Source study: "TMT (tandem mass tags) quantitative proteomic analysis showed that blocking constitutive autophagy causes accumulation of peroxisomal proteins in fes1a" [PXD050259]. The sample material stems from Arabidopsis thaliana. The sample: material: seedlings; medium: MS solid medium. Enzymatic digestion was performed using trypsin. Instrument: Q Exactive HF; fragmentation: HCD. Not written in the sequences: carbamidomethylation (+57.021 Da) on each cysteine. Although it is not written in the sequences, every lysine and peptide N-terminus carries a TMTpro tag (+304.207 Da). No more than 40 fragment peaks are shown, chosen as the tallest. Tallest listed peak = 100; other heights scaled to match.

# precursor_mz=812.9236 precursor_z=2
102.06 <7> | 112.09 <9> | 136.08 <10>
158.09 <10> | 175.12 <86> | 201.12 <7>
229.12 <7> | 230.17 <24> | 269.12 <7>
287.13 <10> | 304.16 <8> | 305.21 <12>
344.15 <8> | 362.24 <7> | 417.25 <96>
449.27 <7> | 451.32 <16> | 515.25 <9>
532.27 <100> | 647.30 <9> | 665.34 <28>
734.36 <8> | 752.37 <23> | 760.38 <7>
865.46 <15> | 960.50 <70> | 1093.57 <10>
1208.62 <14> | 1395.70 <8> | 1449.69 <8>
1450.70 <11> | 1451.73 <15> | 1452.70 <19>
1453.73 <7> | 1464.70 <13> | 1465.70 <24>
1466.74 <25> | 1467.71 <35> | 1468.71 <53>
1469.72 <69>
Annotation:
ion	m/z
imm(E)	102.06
imm(R-NH3)	112.09
y1-NH3	158.09
y1	175.12
internal SI	201.12
internal LD	229.12
y2-NH3	287.13
y2	304.16
intact tag	305.21
internal LDD	344.15
b1	362.24
y3	417.25
b2	449.27
y4-NH3	515.25
y4	532.27
y5	647.30
b4	665.34
b5-H2O	734.36
b5	752.37
y6	760.38
b6	865.46
y8	960.50
b8	1093.57
Top hit: GSTDSILDDLER, probability 0.99
Formula: C61[13C]7H114N16[15N]2O27 | Monoisotopic mass: 1623.8276 Da | Mass error: +3.1 ppm | Explained intensity: 61% | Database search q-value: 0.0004 | Species: Arabidopsis thaliana | Stretches of unproven order: T3-D4